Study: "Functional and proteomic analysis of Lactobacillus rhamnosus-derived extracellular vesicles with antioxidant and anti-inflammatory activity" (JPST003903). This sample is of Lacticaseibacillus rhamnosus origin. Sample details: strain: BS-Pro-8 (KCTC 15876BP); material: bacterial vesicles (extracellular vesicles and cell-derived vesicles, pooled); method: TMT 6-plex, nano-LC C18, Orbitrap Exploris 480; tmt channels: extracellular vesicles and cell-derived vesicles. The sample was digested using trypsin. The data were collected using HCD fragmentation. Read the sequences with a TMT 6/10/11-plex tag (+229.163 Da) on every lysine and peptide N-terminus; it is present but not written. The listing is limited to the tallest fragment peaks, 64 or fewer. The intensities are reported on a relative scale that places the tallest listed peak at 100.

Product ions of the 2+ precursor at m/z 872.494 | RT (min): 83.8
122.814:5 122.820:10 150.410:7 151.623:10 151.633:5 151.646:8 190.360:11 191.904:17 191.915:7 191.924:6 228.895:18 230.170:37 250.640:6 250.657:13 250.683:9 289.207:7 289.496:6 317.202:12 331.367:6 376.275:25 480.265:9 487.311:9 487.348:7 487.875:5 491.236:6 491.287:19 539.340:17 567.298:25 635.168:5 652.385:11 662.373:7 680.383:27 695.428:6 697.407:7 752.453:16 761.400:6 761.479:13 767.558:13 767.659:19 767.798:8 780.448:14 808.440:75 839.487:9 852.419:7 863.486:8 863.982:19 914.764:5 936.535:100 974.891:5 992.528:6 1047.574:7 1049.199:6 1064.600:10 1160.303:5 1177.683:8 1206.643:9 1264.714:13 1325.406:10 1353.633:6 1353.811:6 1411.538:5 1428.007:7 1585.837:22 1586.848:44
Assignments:
936.535	y_7
808.440	b_5
230.170	whole tag
680.383	b_4
567.298	b_3
376.275	y_1
863.982	prec-17^2
539.340	y_2
752.453	y_5
780.448	a_5
1264.714	y_10
317.202	b_1
652.385	a_4
1064.600	y_8
480.265	b_2
839.487	y_6
863.486	prec-18^2
1177.683	y_9
289.207	a_1
662.373	b_4-18
1047.574	y_8-17
992.528	b_7
695.428	y_4
Match: SYSLQPSGGVYK (prob. 99%)
Modifications: only the fixed ones
Chemical formula: C74[13C]8H128N16[15N]2O23
Calculated monoisotopic mass: 1742.9609 Da
Cleavages seen: 10 of 11
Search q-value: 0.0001
Organism: Lacticaseibacillus rhamnosus
Observed mass: 1742.973 Da